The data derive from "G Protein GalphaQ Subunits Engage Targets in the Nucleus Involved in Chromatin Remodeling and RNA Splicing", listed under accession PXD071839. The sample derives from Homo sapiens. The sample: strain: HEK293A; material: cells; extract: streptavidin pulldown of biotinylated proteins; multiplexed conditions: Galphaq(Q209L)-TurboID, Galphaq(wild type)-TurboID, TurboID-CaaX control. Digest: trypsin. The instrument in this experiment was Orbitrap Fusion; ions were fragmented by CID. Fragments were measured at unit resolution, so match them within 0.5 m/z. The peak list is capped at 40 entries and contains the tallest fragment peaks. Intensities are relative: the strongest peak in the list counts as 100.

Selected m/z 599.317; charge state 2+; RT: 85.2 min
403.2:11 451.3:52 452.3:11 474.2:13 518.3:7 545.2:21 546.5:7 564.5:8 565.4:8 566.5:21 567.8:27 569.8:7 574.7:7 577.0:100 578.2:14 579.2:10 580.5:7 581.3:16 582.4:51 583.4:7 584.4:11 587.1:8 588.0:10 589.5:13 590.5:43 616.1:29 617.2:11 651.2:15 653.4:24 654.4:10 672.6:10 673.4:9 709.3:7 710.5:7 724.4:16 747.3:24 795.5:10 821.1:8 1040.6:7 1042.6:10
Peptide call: C[+57.0215]ELAAAMK[+304.2071]
Assignment confidence: high, 99%
PTMs: carbamidomethylation on C1 and a TMTpro tag on K8
Formula: C44[13C]7H89N11[15N]2O15S2
Theoretical neutral mass: 1196.6218 Da
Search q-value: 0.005
From protein: Lysozyme C (LYZ, P00698)
Residues: 24-31
Order taken from the database: C1-L3
Marked peaks: b(3) 403.2 | y(1) 451.3 | y(1) isotope 452.3 | b(4) 474.2 | b(5) 545.2 | y(2)-H2O 564.5 | y(2)-NH3 565.4 | y(2) 582.4 | y(2) isotope 583.4 | p-H2O²⁺ 590.5 | y(3) 653.4 | y(3) isotope 654.4 | y(4) 724.4 | b(7) 747.3 | y(5) 795.5